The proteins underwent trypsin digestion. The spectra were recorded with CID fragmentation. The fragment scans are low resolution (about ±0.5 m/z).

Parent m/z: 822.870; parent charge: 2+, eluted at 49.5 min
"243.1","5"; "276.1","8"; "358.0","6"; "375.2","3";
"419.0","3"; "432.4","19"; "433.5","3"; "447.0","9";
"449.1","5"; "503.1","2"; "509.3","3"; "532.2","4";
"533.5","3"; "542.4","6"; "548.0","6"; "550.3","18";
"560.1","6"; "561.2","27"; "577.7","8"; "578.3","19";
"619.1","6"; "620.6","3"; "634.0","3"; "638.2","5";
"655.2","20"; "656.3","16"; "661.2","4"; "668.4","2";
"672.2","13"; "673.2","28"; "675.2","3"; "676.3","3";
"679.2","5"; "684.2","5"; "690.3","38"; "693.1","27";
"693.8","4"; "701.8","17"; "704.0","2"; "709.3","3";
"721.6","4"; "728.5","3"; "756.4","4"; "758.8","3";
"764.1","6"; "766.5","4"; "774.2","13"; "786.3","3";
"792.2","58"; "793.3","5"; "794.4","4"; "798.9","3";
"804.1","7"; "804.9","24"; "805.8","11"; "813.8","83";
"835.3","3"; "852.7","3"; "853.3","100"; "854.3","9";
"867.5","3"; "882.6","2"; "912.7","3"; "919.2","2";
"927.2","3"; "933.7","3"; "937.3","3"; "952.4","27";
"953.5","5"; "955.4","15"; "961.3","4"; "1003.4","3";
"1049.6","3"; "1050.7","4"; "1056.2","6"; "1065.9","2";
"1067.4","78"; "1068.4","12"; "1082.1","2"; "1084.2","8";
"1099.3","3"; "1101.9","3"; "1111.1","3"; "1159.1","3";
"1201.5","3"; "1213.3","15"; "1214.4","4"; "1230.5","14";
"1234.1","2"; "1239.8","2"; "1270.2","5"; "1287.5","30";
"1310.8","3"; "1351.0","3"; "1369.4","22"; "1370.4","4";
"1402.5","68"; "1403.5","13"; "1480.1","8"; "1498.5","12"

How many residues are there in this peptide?
Its length is 14 residues.

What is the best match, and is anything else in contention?
IEDGYDVYEEGVEK
How sure: confident, 99%
Other contenders: none

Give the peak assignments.
243.1 (b(2)) | 276.1 (y(2)) | 375.2 (y(3)) | 432.4 (y(4)) | 433.5 (y(4) iso1) | 550.3 (a(5)) | 560.1 (b(5)-H2O) | 561.2 (y(5)) | 578.3 (b(5)) | 672.2 (y(6)-H2O) | 673.2 (y(6)-NH3) | 675.2 (b(6)-H2O) | 690.3 (y(6)) | 693.1 (b(6)) | 701.8 (y(12)++) | 774.2 (b(7)-H2O) | 792.2 (b(7)) | 793.3 (b(7) iso1) | 813.8 (prec-H2O++) | 835.3 (y(7)-H2O) | 853.3 (y(7)) | 854.3 (y(7) iso1) | 937.3 (b(8)-H2O) | 952.4 (y(8)) | 953.5 (y(8) iso1) | 955.4 (b(8)) | 1067.4 (y(9)) | 1068.4 (y(9) iso1) | 1084.2 (b(9)) | 1213.3 (b(10)) | 1214.4 (b(10) iso1) | 1230.5 (y(10)) | 1287.5 (y(11)) | 1369.4 (b(12)) | 1370.4 (b(12) iso1) | 1402.5 (y(12)) | 1403.5 (y(12) iso1) | 1498.5 (b(13))

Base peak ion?
At m/z 853.3: y(7), corresponding to the last 7 residues (YEEGVEK), charge 1+.

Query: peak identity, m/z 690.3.
That's y(6) at m/z 690.3, in other words the last 6 residues (EEGVEK), charge 1+.

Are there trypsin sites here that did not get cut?
There are none.

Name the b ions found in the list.
b2, b5, b6, b7, b8, b9, b10, b12 and b13.